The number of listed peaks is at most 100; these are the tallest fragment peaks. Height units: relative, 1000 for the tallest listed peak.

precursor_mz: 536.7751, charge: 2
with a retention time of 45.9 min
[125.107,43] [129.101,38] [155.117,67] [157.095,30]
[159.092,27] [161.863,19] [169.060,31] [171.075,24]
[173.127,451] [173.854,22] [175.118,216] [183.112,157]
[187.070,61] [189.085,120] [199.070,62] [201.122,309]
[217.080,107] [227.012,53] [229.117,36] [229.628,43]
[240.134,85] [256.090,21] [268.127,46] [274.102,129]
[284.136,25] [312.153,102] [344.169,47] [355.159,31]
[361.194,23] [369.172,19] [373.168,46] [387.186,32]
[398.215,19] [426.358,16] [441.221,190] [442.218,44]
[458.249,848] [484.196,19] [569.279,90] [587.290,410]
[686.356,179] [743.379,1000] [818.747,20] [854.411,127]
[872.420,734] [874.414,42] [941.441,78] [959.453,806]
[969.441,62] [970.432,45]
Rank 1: LSEGVEPWR
Confidence: 99%
Other possibilities: none
Modifications: none
Molecular formula: C48H73N13O15
Matched intensity: 90%
From protein: Histone acetyltransferase KAT6A (KAT6A, Q92794)
Residues: 940-948
Species: Homo sapiens
Neutral mass: 1071.536 Da
Residues whose order the peaks leave open: none
Ions assigned: {"743.379": "y6", "458.249": "y3", "959.453": "y8", "872.420": "y7", "173.127": "a2", "587.290": "y4", "201.122": "b2", "175.118": "y1", "441.221": "y3-NH3", "686.356": "y5", "183.112": "b2-H2O", "274.102": "int. SEG", "854.411": "y7-H2O", "189.085": "int. SE-CO", "217.080": "int. SE", "312.153": "b3-H2O", "569.279": "y4-H2O", "941.441": "y8-H2O", "199.070": "int. SE-H2O", "187.070": "int. EG", "344.169": "y2-NH3", "373.168": "int. SEGV", "129.101": "int. GV-CO", "229.117": "int. VE", "387.186": "b4", "169.060": "int. EG-H2O", "157.095": "int. GV", "159.092": "W immonium", "284.136": "int. PW", "361.194": "y2", "256.090": "int. SEG-H2O", "369.172": "b4-H2O"}

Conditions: The sample under study is from Homo sapiens. Sample details: treatment: bait: KAT6A-TIF2 fusion. Digestion: trypsin. Instrument: Orbitrap Exploris 480; fragmentation: HCD.